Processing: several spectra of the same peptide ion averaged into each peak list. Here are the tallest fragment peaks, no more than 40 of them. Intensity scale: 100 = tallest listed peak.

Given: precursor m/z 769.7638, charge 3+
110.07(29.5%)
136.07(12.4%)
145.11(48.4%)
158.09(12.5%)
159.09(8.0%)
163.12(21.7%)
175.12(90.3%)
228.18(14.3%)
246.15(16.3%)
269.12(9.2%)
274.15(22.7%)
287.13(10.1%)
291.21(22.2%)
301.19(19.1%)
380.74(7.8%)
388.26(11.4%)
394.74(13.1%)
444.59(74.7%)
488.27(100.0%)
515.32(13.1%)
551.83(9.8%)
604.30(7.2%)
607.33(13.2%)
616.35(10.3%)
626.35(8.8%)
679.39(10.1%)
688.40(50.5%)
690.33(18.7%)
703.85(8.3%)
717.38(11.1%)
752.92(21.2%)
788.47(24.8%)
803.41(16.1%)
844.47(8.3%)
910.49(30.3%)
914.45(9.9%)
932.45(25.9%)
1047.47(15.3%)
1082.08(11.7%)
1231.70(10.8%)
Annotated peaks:
y1+ 175.12
y4+ 488.27
y6+ 690.33
y7+ 803.41
y8+ 932.45
y9+ 1047.47
y11++ 703.85
b1+ 274.15
b4+ 788.47
b4++ 394.74
b8++ 688.40
b9++ 752.92
b12++ 910.49
y1-NH3+ 158.09
y2-NH3+ 287.13
y8-H2O+ 914.45
b8-H2O++ 679.39
a1+ 246.15
internal LK(+144.10)E 515.32
internal SK(+144.10)DE 604.30
whole tag 145.11
ID: (+144.10)-ELK(+144.10)EISK(+144.10)DEISDALER
How sure: 0.99
Molecular formula: C91[13C]9H171N24[15N]3O34; Intensity explained: 64%; Order not shown by the fragments: L2-E4, S6-K7, S11-D12, A13-E15

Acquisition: The biological material was derived from Arabidopsis thaliana. Fragmentation = HCD.